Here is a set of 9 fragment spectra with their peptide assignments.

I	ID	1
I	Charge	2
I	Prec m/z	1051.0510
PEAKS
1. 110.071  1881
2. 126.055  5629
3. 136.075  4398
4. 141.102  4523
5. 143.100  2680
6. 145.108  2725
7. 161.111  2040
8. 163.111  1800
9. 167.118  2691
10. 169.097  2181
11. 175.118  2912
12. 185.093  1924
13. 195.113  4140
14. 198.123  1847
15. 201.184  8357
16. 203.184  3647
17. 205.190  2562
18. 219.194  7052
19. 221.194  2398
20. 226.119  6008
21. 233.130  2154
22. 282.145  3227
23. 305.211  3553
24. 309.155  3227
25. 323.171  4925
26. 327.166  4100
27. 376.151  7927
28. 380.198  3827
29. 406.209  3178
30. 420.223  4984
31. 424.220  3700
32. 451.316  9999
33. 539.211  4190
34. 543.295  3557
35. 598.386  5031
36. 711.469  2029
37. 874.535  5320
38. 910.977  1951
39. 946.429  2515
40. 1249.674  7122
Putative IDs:
- (+42.01)-AAPPPQTFPYDYLFK(+304.21) (confidence 99%)
Elemental formula: C96[13C]7H145N20[15N]O26
Error: -0.0 ppm
Protein: Uncharacterized protein (PTTT1_LOCUS54502, A0A8J9X8Z0)
Organism: Phaeodactylum tricornutum
Annotated peaks: 451.32 -> y1, 376.15 -> internal-PYD, 1249.67 -> y7, 874.54 -> y4, 598.39 -> y2, 420.22 -> internal-PPPQ, 323.17 -> internal-PPQ, 136.08 -> imm. Y, 539.21 -> internal-PYDY, 327.17 -> internal-PQT, 424.22 -> internal-YLF, 305.21 -> tag ion, 282.15 -> b3, 309.16 -> internal-PQT-18, 711.47 -> y3, 185.09 -> b2

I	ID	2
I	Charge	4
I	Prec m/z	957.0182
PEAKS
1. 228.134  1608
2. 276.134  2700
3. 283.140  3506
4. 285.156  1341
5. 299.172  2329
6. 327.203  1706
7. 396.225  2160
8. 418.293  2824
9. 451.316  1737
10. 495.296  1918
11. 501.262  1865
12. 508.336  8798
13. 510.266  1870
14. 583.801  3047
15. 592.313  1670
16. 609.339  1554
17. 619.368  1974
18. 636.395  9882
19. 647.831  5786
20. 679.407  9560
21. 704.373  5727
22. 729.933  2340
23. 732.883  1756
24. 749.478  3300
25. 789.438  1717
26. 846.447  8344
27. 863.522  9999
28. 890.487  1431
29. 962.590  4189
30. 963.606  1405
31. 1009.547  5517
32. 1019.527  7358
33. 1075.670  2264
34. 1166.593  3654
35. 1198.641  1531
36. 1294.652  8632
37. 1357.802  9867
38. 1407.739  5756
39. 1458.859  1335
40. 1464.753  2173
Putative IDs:
- (+304.21)-INQETEFQIGQVLNVDSFTPGQLVNIQGK(+304.21) (confidence 99%)
Elemental formula: C156[13C]14H274N44[15N]2O53
Error: -3.5 ppm
Protein: Large ribosomal subunit protein uL3c (rpl3, A0T0H8)
Organism: Phaeodactylum tricornutum
Annotated peaks: 863.52 -> y5, 636.40 -> y3, 1357.80 -> y10, 679.41 -> y10^2, 508.34 -> y2, 1294.65 -> b8, 1019.53 -> b6, 1407.74 -> b9, 962.59 -> y6, 1166.59 -> b7, 283.14 -> internal-PGQ, 749.48 -> y4, 418.29 -> b1, 276.13 -> internal-FQ, 729.93 -> y11^2, 299.17 -> internal-QIG, 1075.67 -> y7, 1464.75 -> b10, 396.23 -> internal-PGQL, 619.37 -> y3-17, 451.32 -> y1, 789.44 -> b4, 327.20 -> internal-VLN, 228.13 -> internal-QV, 890.49 -> b5, 285.16 -> internal-GQV, 1458.86 -> y11

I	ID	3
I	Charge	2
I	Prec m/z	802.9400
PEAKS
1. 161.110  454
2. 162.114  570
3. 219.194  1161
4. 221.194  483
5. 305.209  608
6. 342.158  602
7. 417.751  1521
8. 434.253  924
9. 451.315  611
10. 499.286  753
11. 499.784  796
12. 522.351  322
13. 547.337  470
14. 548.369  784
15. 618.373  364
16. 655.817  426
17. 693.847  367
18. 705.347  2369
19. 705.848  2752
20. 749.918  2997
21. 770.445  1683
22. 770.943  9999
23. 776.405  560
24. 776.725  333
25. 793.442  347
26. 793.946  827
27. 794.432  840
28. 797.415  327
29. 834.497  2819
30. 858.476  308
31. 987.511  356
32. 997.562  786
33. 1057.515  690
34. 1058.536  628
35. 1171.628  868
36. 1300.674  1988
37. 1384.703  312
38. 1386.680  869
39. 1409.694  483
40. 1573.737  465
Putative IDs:
- (+304.21)-ELAEM(+15.99)YPK(+304.21) (confidence 99%)
Elemental formula: C58[13C]14H117N15[15N]2O21S
Error: -5.4 ppm
Protein: Uncharacterized protein (PTTT1_LOCUS26271, A0A8J9X5J0)
Organism: Phaeodactylum tricornutum
Annotated peaks: 770.94 -> precursor-64^2, 434.25 -> b1, 1171.63 -> y7, 794.43 -> precursor-17^2, 548.37 -> y2, 1057.52 -> b6, 1058.54 -> y6, 451.32 -> y1, 305.21 -> tag ion, 547.34 -> b2, 618.37 -> b3, 987.51 -> y5

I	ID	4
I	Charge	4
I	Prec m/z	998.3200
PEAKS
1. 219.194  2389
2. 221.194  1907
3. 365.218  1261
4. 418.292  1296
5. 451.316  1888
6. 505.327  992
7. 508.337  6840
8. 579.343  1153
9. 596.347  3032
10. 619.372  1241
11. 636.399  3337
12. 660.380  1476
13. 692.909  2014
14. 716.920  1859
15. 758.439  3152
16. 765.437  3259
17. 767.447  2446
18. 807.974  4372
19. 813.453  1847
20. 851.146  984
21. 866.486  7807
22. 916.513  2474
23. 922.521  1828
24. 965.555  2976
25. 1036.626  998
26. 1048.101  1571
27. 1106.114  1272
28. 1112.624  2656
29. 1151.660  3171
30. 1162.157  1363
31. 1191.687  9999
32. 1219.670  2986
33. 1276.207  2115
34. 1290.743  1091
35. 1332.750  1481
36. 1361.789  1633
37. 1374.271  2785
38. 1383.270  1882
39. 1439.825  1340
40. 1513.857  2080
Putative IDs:
- (+304.21)-LSPISLNQNIDYK(+304.21)DIDLLTLFVTEQGK(+304.21) (confidence 99%)
Elemental formula: C160[13C]21H297N42[15N]3O54
Error: +0.4 ppm
Protein: Small ribosomal subunit protein bS18c (rps18, A0T0D4)
Organism: Phaeodactylum tricornutum
Annotated peaks: 866.49 -> y5, 508.34 -> y2, 636.40 -> y3, 765.44 -> y4, 1219.67 -> b16^2, 965.56 -> y6, 1374.27 -> b19-18^2, 1112.62 -> y7, 1276.21 -> b17^2, 451.32 -> y1, 1383.27 -> b19^2, 1048.10 -> b13^2, 1332.75 -> b18^2, 1162.16 -> b15^2, 1439.83 -> y10, 418.29 -> b1, 619.37 -> y3-17, 505.33 -> b2

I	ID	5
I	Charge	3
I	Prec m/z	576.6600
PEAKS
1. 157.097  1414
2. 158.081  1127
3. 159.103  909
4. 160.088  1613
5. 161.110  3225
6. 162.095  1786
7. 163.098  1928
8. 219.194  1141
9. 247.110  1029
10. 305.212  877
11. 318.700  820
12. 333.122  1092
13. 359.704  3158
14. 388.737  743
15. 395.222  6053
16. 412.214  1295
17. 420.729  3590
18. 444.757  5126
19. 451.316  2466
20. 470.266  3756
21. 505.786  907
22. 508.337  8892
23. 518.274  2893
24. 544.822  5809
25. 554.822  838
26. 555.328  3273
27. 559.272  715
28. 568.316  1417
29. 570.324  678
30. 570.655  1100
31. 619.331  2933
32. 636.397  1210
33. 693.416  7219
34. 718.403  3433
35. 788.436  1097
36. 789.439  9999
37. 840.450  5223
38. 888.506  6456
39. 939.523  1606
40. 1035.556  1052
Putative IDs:
- (+304.21)-AENVAVM(+15.99)GQGK(+304.21) (confidence 99%)
Elemental formula: C59[13C]14H126N20[15N]2O23S
Error: +4.9 ppm
Protein: Uncharacterized protein (PTTT1_LOCUS51693, A0A8J9SXA9)
Organism: Phaeodactylum tricornutum
Annotated peaks: 789.44 -> b5, 508.34 -> y2, 693.42 -> y4, 888.51 -> b6, 840.45 -> y5, 470.27 -> y6^2, 420.73 -> y5^2, 718.40 -> b4, 619.33 -> b3, 451.32 -> y1, 939.52 -> y6, 412.21 -> y5-17^2, 636.40 -> y3, 570.66 -> precursor-18^3, 333.12 -> internal-M(+15.99)GQ, 1035.56 -> b7, 247.11 -> internal-VM(+15.99), 505.79 -> y7^2, 305.21 -> tag ion, 318.70 -> y3^2

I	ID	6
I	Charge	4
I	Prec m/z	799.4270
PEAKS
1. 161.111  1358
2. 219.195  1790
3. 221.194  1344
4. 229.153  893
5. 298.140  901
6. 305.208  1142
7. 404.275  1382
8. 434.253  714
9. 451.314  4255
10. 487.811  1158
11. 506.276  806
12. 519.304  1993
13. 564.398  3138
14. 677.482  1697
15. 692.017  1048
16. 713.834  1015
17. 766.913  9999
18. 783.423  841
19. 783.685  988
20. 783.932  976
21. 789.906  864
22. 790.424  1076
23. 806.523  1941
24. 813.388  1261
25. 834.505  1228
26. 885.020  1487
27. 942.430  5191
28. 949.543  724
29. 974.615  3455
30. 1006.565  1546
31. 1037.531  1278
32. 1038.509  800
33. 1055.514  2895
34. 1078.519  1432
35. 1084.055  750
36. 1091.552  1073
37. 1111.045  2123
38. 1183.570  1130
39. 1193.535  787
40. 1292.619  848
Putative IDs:
- (+304.21)-EYSEEIQNETNK(+304.21)M(+15.99)PAELIK(+304.21) (confidence 99%)
Elemental formula: C118[13C]21H228N33[15N]3O46S
Error: -4.9 ppm
Protein: Mitochondrial glycoprotein (PTTT1_LOCUS15281, A0A8J9S440)
Organism: Phaeodactylum tricornutum
Annotated peaks: 942.43 -> b5, 451.31 -> y1, 974.62 -> y6, 564.40 -> y2, 1055.51 -> b6, 1111.05 -> b13^2, 806.52 -> y4, 677.48 -> y3, 1006.57 -> y12^2, 885.02 -> y10^2, 1037.53 -> b12^2, 813.39 -> b4, 834.51 -> y9^2, 487.81 -> y6^2, 1183.57 -> b7, 298.14 -> internal-PAE, 783.42 -> precursor-64^4, 949.54 -> y11^2, 434.25 -> b1

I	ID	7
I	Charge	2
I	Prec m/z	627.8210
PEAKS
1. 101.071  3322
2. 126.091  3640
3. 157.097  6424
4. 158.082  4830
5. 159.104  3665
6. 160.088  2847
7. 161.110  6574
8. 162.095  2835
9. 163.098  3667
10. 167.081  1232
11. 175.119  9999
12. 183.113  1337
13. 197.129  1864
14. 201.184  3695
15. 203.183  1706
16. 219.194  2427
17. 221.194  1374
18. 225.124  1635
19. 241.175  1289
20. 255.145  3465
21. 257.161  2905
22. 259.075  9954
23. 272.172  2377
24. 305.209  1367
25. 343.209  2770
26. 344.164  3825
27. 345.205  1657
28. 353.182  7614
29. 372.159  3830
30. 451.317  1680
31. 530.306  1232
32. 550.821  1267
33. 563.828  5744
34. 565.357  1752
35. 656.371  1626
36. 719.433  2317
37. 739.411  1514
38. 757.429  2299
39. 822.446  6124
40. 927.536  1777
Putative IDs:
- (+304.21)-M(+15.99)M(+15.99)ALEAPR (confidence 90%)
Elemental formula: C45[13C]7H91N14[15N]O16S2
Error: -11.2 ppm
Protein: phosphoribosylaminoimidazole carboxylase (PHATRDRAFT_56626, B7FS21)
Organism: Phaeodactylum tricornutum
Annotated peaks: 175.12 -> y1, 255.15 -> y2-17, 343.21 -> y3, 272.17 -> y2, 656.37 -> y6, 739.41 -> y7-64

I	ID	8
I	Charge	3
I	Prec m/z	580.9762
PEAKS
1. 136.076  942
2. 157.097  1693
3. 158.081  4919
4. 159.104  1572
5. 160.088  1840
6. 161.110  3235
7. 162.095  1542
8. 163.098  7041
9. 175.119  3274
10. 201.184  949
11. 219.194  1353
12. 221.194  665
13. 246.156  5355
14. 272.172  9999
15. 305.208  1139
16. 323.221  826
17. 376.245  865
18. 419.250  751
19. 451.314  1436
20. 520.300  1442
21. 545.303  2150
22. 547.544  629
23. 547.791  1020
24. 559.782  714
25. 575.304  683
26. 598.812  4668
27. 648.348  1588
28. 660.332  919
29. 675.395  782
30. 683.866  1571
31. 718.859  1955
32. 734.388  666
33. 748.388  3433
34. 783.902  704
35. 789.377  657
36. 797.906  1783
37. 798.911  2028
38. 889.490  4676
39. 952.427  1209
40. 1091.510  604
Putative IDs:
- (+304.21)-NTIRYEDVAEAR (confidence 99%)
Elemental formula: C67[13C]7H121N22[15N]O25
Error: -2.4 ppm
Protein: Transcription factor CBF/NF-Y/archaeal histone domain-containing protein (PHATRDRAFT_47041, B7G291)
Organism: Phaeodactylum tricornutum
Annotated peaks: 246.16 -> y2, 598.81 -> b7^2, 748.39 -> b10^2, 175.12 -> y1, 545.30 -> y5, 648.35 -> b8^2, 683.87 -> b9^2, 520.30 -> b2, 952.43 -> y8, 136.08 -> imm. Y, 660.33 -> y6, 419.25 -> b1, 783.90 -> b11^2, 575.30 -> precursor-17^3, 789.38 -> y7, 1091.51 -> y9-17

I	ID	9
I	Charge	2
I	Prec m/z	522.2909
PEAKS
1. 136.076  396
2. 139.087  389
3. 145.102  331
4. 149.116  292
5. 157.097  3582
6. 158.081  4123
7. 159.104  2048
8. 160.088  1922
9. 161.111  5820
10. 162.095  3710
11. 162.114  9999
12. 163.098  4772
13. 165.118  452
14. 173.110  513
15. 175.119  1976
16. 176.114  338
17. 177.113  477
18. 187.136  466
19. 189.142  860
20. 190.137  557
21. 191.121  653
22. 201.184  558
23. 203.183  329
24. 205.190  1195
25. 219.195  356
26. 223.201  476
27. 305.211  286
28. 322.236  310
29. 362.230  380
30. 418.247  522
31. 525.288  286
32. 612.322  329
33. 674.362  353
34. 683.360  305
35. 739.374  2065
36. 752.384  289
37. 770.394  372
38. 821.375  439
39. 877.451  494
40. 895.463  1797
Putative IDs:
- (+304.21)-GYSASVR (confidence 90%)
Elemental formula: C38[13C]7H74N13[15N]O14
Error: -4.0 ppm
Protein: Uncharacterized protein (PTTT1_LOCUS31259, A0A8J9SQ49)
Organism: Phaeodactylum tricornutum
Annotated peaks: 175.12 -> y1, 136.08 -> imm. Y, 362.23 -> b1, 770.39 -> b5, 612.32 -> b3, 683.36 -> b4, 752.38 -> b5-18, 525.29 -> b2, 305.21 -> tag ion

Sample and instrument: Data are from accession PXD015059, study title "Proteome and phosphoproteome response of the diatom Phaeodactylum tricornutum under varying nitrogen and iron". The biological material was derived from Phaeodactylum tricornutum. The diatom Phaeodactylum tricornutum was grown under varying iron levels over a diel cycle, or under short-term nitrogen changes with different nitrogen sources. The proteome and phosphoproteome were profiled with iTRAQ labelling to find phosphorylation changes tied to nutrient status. The proteins had been digested by trypsin. Acquired on LTQ Orbitrap Velos.